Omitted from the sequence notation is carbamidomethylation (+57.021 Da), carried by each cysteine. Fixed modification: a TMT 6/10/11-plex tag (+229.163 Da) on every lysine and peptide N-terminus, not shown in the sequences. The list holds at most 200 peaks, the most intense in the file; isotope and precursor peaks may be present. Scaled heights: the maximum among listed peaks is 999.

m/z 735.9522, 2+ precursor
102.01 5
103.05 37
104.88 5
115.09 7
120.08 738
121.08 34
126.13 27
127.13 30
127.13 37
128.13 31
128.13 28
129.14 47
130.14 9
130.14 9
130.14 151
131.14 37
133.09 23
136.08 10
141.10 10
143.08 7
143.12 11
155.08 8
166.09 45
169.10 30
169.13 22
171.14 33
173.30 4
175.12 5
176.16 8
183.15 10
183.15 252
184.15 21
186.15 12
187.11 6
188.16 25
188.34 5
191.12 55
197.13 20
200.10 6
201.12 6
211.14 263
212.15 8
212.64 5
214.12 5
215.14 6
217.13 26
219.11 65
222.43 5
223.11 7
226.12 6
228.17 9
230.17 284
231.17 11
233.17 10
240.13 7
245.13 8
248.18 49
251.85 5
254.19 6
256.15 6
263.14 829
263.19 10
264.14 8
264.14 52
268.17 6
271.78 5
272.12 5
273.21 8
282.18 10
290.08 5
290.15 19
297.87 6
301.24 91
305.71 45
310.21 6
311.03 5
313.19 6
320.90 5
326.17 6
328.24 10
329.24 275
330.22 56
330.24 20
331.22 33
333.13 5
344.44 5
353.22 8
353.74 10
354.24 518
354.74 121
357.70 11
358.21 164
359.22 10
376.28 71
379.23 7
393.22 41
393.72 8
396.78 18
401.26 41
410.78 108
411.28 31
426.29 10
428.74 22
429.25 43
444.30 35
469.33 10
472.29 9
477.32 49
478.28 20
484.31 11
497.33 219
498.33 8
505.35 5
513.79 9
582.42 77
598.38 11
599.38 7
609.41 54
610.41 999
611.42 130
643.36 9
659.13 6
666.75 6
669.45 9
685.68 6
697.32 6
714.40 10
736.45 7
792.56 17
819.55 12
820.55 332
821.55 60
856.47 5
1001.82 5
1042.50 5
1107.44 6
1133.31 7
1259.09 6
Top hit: VPAIPLFAAVPF
Confidence: 99%
Chemical formula: C72[13C]4H116N13[15N]O15; Share of listed intensity explained: 75%; Cleavages seen: 7 of 11; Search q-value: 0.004; Cleavage: one end was not made by the enzyme
Annotated peaks:
ion	m/z
y1 +F	166.09
y2 +P	263.14
b1 +V	329.24
b2 +P	426.29
b3 +A	497.33
b4 +I	610.41
b6 +PL	820.55
y2-H2O	245.13
a1	301.24
a3	469.33
a4	582.42
a6	792.56
int AA-CO	115.09
int PA-CO	141.10
int AA	143.08
int PA	169.10
int VP-CO	169.13
int IP-CO	183.15
int FA-CO	191.12
int VP	197.13
int IP	211.14
int FA	219.11
int AVP	268.17
int PAI	282.18
int FAA	290.15
int PLF	358.21
int PAIP	379.23
int PLFA	429.25
imm F	120.08
cleaved tag	230.17
tag reporter	126.13
tag reporter	127.13
tag reporter	127.13
tag reporter	128.13
tag reporter	128.13
tag reporter	129.14
tag reporter	130.14
tag reporter	130.14
tag reporter	130.14
tag reporter	131.14
imm F 13C	121.08
int IP-CO 13C	184.15
int IP 13C	212.15
cleaved tag 13C	231.17
y2 13C	264.14
b1 13C	330.24
int PLF 13C	359.22
b3 13C	498.33
b4 13C	611.42
b6 13C	821.55

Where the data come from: The peptides come from proteins digested with trypsin. Mass spectrometer: Q Exactive HF. Fragmentation method: HCD.